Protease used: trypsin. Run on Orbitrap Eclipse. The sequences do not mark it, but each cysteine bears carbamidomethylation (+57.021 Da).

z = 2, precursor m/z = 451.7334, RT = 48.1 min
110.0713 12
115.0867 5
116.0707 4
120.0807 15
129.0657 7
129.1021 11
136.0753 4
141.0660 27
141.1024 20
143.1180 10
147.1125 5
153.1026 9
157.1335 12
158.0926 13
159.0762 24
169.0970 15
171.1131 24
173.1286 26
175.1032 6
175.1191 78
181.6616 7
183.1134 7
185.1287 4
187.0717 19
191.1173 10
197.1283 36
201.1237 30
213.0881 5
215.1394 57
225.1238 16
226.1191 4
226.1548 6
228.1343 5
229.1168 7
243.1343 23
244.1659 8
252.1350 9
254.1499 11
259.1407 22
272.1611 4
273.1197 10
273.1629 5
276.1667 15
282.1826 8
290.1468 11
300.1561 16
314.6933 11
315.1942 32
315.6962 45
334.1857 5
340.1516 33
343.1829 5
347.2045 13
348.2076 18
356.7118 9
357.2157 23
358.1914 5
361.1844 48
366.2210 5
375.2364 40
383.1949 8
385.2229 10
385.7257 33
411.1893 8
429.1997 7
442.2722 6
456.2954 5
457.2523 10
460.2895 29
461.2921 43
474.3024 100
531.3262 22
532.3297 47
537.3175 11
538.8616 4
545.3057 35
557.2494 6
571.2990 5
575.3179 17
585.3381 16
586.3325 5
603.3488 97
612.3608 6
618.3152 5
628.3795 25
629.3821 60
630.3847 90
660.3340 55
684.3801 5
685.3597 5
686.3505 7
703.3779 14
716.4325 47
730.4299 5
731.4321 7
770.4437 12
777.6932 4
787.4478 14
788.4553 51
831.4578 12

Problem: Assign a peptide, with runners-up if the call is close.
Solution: ELDALADR (high)

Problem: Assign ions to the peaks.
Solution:
mz,ion
158.0926,y1-NH3
175.1191,y1
215.1394,a2
225.1238,b2-H2O
243.1343,b2
273.1197,y2-NH3
290.1468,y2
340.1516,b3-H2O
361.1844,y3
411.1893,b4-H2O
429.1997,b4
545.3057,y5
660.3340,y6
Likely interfering peptide: ADLEVVTR (2+), giving b2 187.0717, y2 276.1667, b3 300.1561, y3 375.2364, y4 474.3024, y5 603.3488, y6 716.4325, y7 831.4578